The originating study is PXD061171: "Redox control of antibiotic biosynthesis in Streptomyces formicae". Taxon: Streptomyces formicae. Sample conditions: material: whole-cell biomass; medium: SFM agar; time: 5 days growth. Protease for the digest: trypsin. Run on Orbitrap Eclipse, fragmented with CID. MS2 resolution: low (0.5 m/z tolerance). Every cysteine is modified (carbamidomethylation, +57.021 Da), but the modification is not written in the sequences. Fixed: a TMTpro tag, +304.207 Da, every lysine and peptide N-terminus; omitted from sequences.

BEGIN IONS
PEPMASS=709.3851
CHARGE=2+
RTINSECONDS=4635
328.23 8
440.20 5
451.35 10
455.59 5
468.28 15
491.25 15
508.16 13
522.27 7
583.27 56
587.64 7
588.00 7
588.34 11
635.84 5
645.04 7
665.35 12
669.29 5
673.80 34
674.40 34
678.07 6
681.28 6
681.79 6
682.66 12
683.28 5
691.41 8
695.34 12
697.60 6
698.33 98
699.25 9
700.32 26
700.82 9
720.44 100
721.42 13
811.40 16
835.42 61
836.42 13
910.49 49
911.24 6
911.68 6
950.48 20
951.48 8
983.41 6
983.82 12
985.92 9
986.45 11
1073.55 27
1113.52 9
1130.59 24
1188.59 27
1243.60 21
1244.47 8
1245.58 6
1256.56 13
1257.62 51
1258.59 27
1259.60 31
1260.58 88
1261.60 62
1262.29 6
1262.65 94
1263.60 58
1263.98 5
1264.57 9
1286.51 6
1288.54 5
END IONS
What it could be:
1) YDDLVYGLR [0.99]
PTMs: only the fixed ones
Elemental formula: C59[13C]7H101N13[15N]2O19
Calculated monoisotopic mass: 1416.7574 Da
Error: -1.2 ppm
Share of listed intensity explained: 45%
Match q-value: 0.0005
Precursor neutral mass: 1416.756 Da
Peaks accounted for: y3-NH3 328.23, a1 440.20, b1 468.28, y4-NH3 491.25, y4 508.16, b2 583.27, b3-NH3 681.28, b3 698.33, b3 isotope 699.25, precursor-H2O(2+) 700.32, y6 720.44, y6 isotope 721.42, b4 811.40, y7 835.42, y7 isotope 836.42, b5 910.49, y8 950.48, y8 isotope 951.48, b6 1073.55, b7 1130.59, b8 1243.60, b8 isotope 1244.47